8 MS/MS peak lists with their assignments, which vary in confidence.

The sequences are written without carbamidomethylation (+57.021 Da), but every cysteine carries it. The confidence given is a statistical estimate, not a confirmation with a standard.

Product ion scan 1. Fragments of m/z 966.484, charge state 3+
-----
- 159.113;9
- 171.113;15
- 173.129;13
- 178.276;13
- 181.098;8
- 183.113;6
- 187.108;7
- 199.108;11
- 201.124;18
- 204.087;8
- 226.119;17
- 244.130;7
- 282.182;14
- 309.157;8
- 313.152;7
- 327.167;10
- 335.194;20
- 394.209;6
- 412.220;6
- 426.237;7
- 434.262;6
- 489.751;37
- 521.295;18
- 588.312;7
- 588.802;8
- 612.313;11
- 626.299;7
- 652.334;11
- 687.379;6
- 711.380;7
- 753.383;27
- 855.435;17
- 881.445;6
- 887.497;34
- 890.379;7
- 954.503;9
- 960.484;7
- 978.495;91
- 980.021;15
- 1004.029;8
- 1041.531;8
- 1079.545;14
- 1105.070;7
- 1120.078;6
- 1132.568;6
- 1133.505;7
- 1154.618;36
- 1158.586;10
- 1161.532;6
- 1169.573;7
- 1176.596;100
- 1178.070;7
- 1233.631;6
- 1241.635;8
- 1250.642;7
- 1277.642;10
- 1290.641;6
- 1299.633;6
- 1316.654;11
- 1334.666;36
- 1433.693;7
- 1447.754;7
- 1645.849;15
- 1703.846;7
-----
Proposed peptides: {"LSVGSVTSRPST(+79.97)PTLGTPTPQTMSVSTK": "50%", "LSVGSVTSRPS(+79.97)TPTLGTPTPQTMSVSTK": "40%"}
Too few site-determining ions to place the modification firmly.
Annotated peaks under the best match:
* 1176.596 = y(11)
* 978.495 = y(9)
* 489.751 = y(9)²⁺
* 1334.666 = y(13)
* 1154.618 = b(12)-H3PO4
* 887.497 = b(9)
* 753.383 = y(7)
* 335.194 = y(3)
* 521.295 = y(5)
* 201.124 = b(2)
* 226.119 = internal-PQ
* 1645.849 = y(16)
* 171.113 = internal-LG
* 1079.545 = y(10)
* 282.182 = b(3)-H2O
* 173.129 = a(2)
* 199.108 = internal-PT
* 652.334 = y(6)
* 1316.654 = y(13)-H2O
* 1277.642 = y(12)
* 327.167 = internal-TPQ
* 1158.586 = y(11)-H2O
* 159.113 = internal-SV-CO
* 588.802 = y(11)²⁺
* 181.098 = internal-PT-H2O
* 309.157 = internal-TPQ-H2O
* 1703.846 = b(17)-H2O
* 244.130 = internal-SVG
* 426.237 = b(5)-H2O
* 960.484 = b(19)²⁺
* 1447.754 = y(14)
* 1178.070 = y(22)²⁺
* 187.108 = internal-SV
* 1250.642 = y(25)-H3PO4²⁺
* 434.262 = y(4)
* 881.445 = y(8)
* 1299.633 = y(25)²⁺
* 183.113 = b(2)-H2O

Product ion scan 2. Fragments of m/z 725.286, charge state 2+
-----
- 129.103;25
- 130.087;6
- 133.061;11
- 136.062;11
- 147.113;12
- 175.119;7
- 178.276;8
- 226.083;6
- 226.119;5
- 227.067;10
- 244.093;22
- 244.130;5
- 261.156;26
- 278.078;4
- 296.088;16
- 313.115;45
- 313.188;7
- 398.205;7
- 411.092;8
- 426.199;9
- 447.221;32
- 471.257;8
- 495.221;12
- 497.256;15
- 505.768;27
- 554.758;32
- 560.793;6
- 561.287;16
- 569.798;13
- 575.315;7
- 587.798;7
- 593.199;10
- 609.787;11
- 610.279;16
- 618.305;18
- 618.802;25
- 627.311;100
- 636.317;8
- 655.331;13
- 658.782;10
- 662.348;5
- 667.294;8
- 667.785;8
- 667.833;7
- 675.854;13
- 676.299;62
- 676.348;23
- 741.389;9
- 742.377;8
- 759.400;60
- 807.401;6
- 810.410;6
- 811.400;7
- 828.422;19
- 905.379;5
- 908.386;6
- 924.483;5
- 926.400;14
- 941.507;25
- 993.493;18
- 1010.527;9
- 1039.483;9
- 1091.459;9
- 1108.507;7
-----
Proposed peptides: {"DQS(+79.97)LS(+79.97)PSKGENK": "99%"}
Monoisotopic mass: 1448.5586 Da
Annotated peaks:
* 676.299 = precursor-H3PO4²⁺
* 759.400 = y(7)
* 313.115 = b(3)-H3PO4
* 447.221 = y(4)
* 554.758 = y(10)-H3PO4²⁺
* 261.156 = y(2)
* 941.507 = y(9)-H3PO4
* 129.103 = y(1)-H2O
* 244.093 = b(2)
* 828.422 = y(8)-H3PO4
* 926.400 = y(8)
* 147.113 = y(1)
* 227.067 = b(2)-NH3
* 593.199 = b(5)-H3PO4
* 741.389 = y(7)-H2O
* 1039.483 = y(9)
* 426.199 = b(4)-H3PO4
* 411.092 = b(3)
* 742.377 = y(7)-NH3
* 471.257 = y(9)-H3PO4²⁺
* 575.315 = y(5)
* 313.188 = internal-PSK
* 1108.507 = y(10)-H3PO4
* 130.087 = y(1)-NH3
* 908.386 = y(8)-H2O
* 226.083 = b(2)-H2O
* 244.130 = y(2)-NH3
* 905.379 = b(8)-H3PO4
* 662.348 = y(6)

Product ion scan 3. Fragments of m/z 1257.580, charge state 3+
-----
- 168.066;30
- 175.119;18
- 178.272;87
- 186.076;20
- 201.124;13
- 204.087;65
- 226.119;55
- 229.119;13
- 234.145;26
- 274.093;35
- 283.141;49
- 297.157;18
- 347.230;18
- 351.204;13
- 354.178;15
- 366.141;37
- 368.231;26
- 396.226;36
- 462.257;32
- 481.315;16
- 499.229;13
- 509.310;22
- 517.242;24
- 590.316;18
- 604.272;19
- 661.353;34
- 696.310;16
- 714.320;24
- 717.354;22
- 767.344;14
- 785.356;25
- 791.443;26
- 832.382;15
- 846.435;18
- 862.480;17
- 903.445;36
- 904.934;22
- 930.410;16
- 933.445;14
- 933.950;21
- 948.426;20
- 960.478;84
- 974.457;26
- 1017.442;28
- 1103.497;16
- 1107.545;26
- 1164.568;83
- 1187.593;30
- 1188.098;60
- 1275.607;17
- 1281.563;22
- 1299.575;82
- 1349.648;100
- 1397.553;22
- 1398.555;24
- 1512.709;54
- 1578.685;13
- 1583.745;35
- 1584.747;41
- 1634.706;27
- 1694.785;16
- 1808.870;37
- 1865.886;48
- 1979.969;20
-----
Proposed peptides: {"ASGAGGAGGQAYS(+79.97)PGQPQGLLGPQAYGQGFGGGQAQDLSK": "99%"}
Monoisotopic mass: 3769.7122 Da
Annotated peaks:
* 1349.648 = y(14)
* 960.478 = y(10)
* 1164.568 = y(12)
* 1299.575 = b(16)-H3PO4
* 1188.098 = y(24)²⁺ 13C
* 226.119 = internal-QP
* 1512.709 = y(15)
* 283.141 = internal-PGQ
* 1865.886 = y(19)
* 1584.747 = y(16) 13C
* 1808.870 = y(18)
* 396.226 = internal-PQGL
* 1583.745 = y(16)
* 661.353 = y(6)
* 462.257 = y(4)
* 1187.593 = y(24)²⁺
* 1017.442 = b(13)-H3PO4
* 234.145 = y(2)
* 1107.545 = y(11)
* 785.356 = b(11)
* 714.320 = b(10)
* 517.242 = internal-PQAYG
* 1398.555 = b(16) 13C
* 1397.553 = b(16)
* 509.310 = internal-PQGLL
* 904.934 = y(18)²⁺
* 933.950 = y(19)²⁺ 13C
* 948.426 = b(12)
* 846.435 = y(8)
* 347.230 = y(3)
* 297.157 = internal-PQA
* 590.316 = y(5)
* 1275.607 = y(13)-NH3
* 696.310 = b(10)-H2O
* 930.410 = b(12)-H2O
* 1694.785 = b(20)-H3PO4
* 354.178 = internal-QPQ
* 767.344 = b(11)-H2O
* 933.445 = y(19)²⁺
* 229.119 = internal-DL
* 201.124 = internal-LS

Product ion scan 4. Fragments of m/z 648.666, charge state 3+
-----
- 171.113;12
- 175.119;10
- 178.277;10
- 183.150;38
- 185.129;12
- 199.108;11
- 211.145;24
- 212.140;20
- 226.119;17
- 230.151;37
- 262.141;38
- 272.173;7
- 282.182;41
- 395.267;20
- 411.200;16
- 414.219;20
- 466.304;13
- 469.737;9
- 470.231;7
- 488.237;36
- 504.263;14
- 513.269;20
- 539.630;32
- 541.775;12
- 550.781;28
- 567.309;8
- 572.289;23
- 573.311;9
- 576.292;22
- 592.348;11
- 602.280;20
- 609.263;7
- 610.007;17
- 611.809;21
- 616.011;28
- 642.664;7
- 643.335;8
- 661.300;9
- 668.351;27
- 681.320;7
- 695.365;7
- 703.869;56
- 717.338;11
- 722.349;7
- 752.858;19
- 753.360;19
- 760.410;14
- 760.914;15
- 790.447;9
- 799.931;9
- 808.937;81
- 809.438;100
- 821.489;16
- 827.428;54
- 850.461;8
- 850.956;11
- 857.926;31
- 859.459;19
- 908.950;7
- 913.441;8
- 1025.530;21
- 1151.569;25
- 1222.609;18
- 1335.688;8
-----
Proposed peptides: {"KTPLALAGS(+79.97)PTPKNPEDK": "98%"}
Monoisotopic mass: 1942.9765 Da
Annotated peaks:
* 809.438 = y(16)-H3PO4²⁺ 13C
* 808.937 = y(16)-H3PO4²⁺
* 703.869 = y(14)-H3PO4²⁺
* 827.428 = y(7)
* 282.182 = internal-PLA
* 183.150 = internal-PL-CO
* 262.141 = y(2)
* 230.151 = b(2)
* 488.237 = y(4)
* 857.926 = y(16)²⁺
* 616.011 = precursor-H3PO4³⁺
* 668.351 = y(13)-H3PO4²⁺
* 1151.569 = y(11)-H3PO4
* 211.145 = internal-PL
* 572.289 = y(16)³⁺
* 576.292 = y(11)-H3PO4²⁺
* 611.809 = y(12)-H3PO4²⁺
* 1025.530 = y(9)
* 395.267 = internal-PLAL
* 414.219 = y(7)²⁺
* 513.269 = y(9)²⁺
* 212.140 = b(2)-H2O
* 602.280 = y(5)
* 753.360 = y(14)²⁺ 13C
* 752.858 = y(14)²⁺
* 859.459 = y(17)-H3PO4²⁺
* 1222.609 = y(12)-H3PO4
* 821.489 = b(9)-H3PO4
* 760.914 = y(15)-H3PO4²⁺ 13C
* 760.410 = y(15)-H3PO4²⁺
* 504.263 = y(9)-H2O²⁺
* 466.304 = internal-PLALA
* 171.113 = internal-TP-CO
* 185.129 = internal-LA
* 850.956 = b(17)-H3PO4²⁺ 13C
* 199.108 = internal-TP
* 717.338 = y(13)²⁺
* 850.461 = b(17)-H3PO4²⁺
* 1335.688 = y(13)-H3PO4
* 642.664 = precursor-H2O³⁺
* 681.320 = internal-PKNPED
* 470.231 = y(4)-H2O

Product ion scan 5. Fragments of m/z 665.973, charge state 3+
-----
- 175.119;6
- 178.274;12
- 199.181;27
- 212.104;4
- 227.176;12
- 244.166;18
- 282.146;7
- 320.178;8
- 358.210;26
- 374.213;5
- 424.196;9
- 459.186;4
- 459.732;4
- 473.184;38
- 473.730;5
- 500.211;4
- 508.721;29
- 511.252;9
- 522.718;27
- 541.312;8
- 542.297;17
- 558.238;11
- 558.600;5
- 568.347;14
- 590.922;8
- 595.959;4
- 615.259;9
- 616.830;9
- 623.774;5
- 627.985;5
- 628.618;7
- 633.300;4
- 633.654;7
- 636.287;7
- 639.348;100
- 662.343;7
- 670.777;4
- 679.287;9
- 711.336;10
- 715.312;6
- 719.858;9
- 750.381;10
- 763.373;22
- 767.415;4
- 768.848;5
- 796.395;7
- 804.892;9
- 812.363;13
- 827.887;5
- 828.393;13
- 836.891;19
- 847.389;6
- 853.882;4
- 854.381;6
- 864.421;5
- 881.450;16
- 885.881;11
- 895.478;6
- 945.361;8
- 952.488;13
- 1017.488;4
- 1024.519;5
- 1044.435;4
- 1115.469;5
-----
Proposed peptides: {"ADHRSS(+79.97)PNVANQPPSPGGK": "80%", "ADHRS(+79.97)SPNVANQPPSPGGK": "20%"}
Too few site-determining ions to place the modification firmly.
Annotated peaks under the best match:
* 639.348 = y(7)
* 473.184 = b(8)²⁺
* 522.718 = b(9)²⁺
* 358.210 = y(4)
* 836.891 = y(16)²⁺
* 542.297 = y(6)
* 881.450 = y(9)
* 952.488 = y(10)
* 558.238 = b(10)²⁺
* 750.381 = y(8)-NH3
* 679.287 = b(12)²⁺
* 424.196 = b(8)-H3PO4²⁺
* 615.259 = b(11)²⁺
* 945.361 = b(8)
* 320.178 = y(7)²⁺
* 636.287 = b(6)-H3PO4
* 282.146 = internal-PPS
* 847.389 = b(8)-H3PO4
* 1115.469 = b(10)
* 827.887 = y(16)-H2O²⁺
* 864.421 = y(9)-NH3
* 473.730 = b(9)-H3PO4²⁺
* 1017.488 = b(10)-H3PO4
* 670.777 = b(12)-NH3²⁺
* 1044.435 = b(9)
* 212.104 = internal-PN

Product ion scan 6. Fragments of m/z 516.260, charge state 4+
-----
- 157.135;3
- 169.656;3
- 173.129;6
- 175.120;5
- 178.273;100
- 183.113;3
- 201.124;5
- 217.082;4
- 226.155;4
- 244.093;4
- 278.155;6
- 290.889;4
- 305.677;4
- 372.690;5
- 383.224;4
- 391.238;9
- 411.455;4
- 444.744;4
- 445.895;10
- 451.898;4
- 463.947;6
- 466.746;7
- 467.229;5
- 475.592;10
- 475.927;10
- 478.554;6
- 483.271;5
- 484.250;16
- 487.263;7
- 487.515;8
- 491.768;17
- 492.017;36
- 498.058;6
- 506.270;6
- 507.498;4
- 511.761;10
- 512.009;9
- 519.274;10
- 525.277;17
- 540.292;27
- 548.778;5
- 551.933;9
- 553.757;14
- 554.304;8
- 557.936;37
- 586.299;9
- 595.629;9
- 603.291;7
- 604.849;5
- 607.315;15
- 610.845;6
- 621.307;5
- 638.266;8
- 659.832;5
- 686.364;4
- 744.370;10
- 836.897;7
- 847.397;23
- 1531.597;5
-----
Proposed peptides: {"SLRNS(+79.97)PKNEVLHTDIMK": "80%", "S(+79.97)LRNSPKNEVLHTDIMK": "20%"}
Too few site-determining ions to place the modification firmly.
Annotated peaks under the best match:
* 557.936 = b(14)³⁺
* 492.017 = precursor-H3PO4⁴⁺ 13C
* 540.292 = b(5)-H3PO4
* 491.768 = precursor-H3PO4⁴⁺
* 607.315 = y(5)
* 553.757 = b(9)²⁺
* 475.927 = y(12)³⁺ 13C
* 744.370 = y(6)
* 511.761 = precursor-H2O⁴⁺
* 475.592 = y(12)³⁺
* 391.238 = y(3)
* 595.629 = b(15)³⁺
* 512.009 = precursor-NH3⁴⁺
* 554.304 = b(10)-H3PO4²⁺
* 638.266 = b(5)
* 603.291 = b(10)²⁺
* 173.129 = a(2)
* 278.155 = y(2)
* 610.845 = b(11)-H3PO4²⁺
* 506.270 = y(4)
* 659.832 = b(11)²⁺
* 621.307 = y(15)³⁺
* 372.690 = y(6)²⁺
* 467.229 = internal-LHTD
* 201.124 = b(2)
* 383.224 = b(7)-H3PO4²⁺
* 183.113 = b(2)-H2O

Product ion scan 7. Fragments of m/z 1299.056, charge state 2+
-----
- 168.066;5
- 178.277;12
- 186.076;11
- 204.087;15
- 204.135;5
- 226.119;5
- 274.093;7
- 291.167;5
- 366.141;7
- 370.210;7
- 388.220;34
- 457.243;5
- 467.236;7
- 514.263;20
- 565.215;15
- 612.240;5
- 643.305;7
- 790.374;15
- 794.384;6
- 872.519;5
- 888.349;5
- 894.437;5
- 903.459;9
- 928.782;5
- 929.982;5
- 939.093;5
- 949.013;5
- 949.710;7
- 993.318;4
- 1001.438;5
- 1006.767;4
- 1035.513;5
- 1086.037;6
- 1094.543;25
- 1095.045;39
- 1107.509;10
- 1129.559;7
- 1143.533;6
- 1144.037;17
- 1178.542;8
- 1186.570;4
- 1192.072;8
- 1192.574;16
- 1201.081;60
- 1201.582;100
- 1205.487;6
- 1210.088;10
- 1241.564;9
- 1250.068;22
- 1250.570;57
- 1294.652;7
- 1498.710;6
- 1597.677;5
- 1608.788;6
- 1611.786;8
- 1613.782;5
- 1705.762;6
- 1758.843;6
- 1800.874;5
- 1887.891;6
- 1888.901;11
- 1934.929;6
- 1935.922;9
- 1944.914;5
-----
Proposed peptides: {"S(+79.97)GSPRPTEPTDFLMLFEGS(+79.97)PSGK": "55%", "SGS(+79.97)PRPTEPTDFLMLFEGS(+79.97)PSGK": "45%"}
Too few site-determining ions to place the modification firmly.
Annotated peaks under the best match:
* 1250.570 = precursor-H3PO4²⁺ 13C
* 1095.045 = y(20)-H3PO4²⁺ 13C
* 388.220 = y(4)
* 1094.543 = y(20)-H3PO4²⁺
* 1250.068 = precursor-H3PO4²⁺
* 514.263 = y(6)-H3PO4
* 565.215 = b(5)
* 790.374 = y(8)-H3PO4
* 1888.901 = b(17)-H3PO4 13C
* 1107.509 = b(11)-H3PO4
* 903.459 = y(9)-H3PO4
* 1935.922 = y(18)-H3PO4 13C
* 1611.786 = b(15)-H3PO4
* 1178.542 = y(21)-NH3²⁺
* 1294.652 = y(12)-H3PO4
* 467.236 = b(5)-H3PO4
* 370.210 = y(4)-H2O
* 643.305 = y(7)-H3PO4
* 1934.929 = y(18)-H3PO4
* 794.384 = b(8)-H3PO4
* 1498.710 = b(14)-H3PO4
* 1143.533 = y(20)²⁺
* 1205.487 = b(11)
* 1758.843 = b(16)-H3PO4
* 1705.762 = y(15)
* 1887.891 = b(17)-H3PO4
* 1001.438 = y(9)
* 457.243 = y(5)-H3PO4
* 888.349 = y(8)
* 612.240 = y(6)
* 204.135 = y(2)
* 1944.914 = b(18)-H3PO4
* 291.167 = y(3)

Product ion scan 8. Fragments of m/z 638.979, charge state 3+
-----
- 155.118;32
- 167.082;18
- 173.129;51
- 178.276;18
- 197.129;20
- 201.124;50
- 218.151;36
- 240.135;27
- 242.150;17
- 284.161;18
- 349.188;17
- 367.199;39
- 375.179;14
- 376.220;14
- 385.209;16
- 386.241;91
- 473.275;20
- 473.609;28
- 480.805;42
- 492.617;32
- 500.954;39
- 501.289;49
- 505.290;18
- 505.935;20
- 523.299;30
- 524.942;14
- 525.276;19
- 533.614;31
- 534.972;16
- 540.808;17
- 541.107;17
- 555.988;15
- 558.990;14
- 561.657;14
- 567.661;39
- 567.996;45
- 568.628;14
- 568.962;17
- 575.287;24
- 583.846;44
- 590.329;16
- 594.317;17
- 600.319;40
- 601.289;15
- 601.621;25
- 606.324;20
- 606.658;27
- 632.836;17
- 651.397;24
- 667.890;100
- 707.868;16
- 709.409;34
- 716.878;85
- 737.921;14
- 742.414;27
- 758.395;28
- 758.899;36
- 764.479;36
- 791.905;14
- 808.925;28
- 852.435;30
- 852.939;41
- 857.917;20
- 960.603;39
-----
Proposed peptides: {"LSTT(+79.97)PAHS(+79.97)PVLKHPAAK": "90%", "LST(+79.97)TPAHS(+79.97)PVLKHPAAK": "5%"}
Too few site-determining ions to place the modification firmly.
Monoisotopic mass: 1913.9166 Da
Annotated peaks under the best match:
* 667.890 = y(13)-H3PO4²⁺
* 386.241 = y(4)
* 716.878 = y(13)²⁺
* 173.129 = a(2)
* 201.124 = b(2)
* 583.846 = y(11)-H3PO4²⁺
* 480.805 = y(9)²⁺
* 852.939 = y(16)-H3PO4²⁺ 13C
* 960.603 = y(9)
* 218.151 = y(2)
* 764.479 = y(7)
* 758.899 = y(14)-H3PO4²⁺ 13C
* 523.299 = y(5)
* 852.435 = y(16)-H3PO4²⁺
* 758.395 = y(14)-H3PO4²⁺
* 808.925 = y(15)-H3PO4²⁺
* 240.135 = internal-PAA
* 606.658 = precursor-H3PO4³⁺ 13C
* 601.621 = y(16)³⁺ 13C
* 651.397 = y(6)
* 606.324 = precursor-H3PO4³⁺
* 857.917 = y(15)²⁺
* 197.129 = internal-PV
* 284.161 = b(3)-H2O
* 632.836 = y(11)²⁺
* 707.868 = y(13)-H2O²⁺
* 385.209 = b(4)-H3PO4
* 601.289 = y(16)³⁺

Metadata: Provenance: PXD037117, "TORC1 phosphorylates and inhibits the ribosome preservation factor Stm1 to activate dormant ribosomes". Species in the dataset: Saccharomyces cerevisiae and Homo sapiens. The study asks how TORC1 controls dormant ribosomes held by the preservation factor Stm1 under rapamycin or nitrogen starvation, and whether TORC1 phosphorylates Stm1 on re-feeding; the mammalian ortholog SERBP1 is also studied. Cells lysed in guanidine HCl, reduced, alkylated with chloroacetamide, trypsin digested, C18 desalted, Fe(III)-IMAC phosphopeptide enrichment; EASY-nLC 1200 C18 nanoLC, Orbitrap Fusion Lumos DDA with HCD and Orbitrap MS2. The peptides were measured on Orbitrap Fusion Lumos.